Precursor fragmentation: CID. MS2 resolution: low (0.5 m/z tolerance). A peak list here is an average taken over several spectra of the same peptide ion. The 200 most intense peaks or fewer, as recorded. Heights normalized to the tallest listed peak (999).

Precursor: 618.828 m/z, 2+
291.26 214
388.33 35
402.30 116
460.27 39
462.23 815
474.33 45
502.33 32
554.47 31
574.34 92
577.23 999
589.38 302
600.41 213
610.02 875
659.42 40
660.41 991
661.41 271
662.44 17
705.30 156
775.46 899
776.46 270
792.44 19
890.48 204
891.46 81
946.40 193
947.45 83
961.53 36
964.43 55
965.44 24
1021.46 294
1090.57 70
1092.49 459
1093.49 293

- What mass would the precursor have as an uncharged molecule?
  Neutral mass = 2 × (m/z − 1.00728) = 1235.641 Da.

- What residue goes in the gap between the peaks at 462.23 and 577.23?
  Delta = 115.00; match: aspartate (D) (residue mass 115.03).

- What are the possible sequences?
  [iTRAQ4plex]-AMDDAGLQK[iTRAQ4plex] (0.99)

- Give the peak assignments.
  * 291.26 = y1
* 388.33 = y6 2+
* 402.30 = y2-NH3
* 462.23 = b3
* 502.33 = y8-H2O 2+
* 577.23 = b4
* 589.38 = y4
* 610.02 = precursor-H2O 2+
* 660.41 = y5
* 661.41 = y5 13C
* 705.30 = b6
* 775.46 = y6
* 776.46 = y6 13C
* 890.48 = y7
* 891.46 = y7 13C
* 946.40 = b8
* 947.45 = b8 13C
* 1021.46 = y8

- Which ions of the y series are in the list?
  y1, y4, y5, y6, y7 and y8.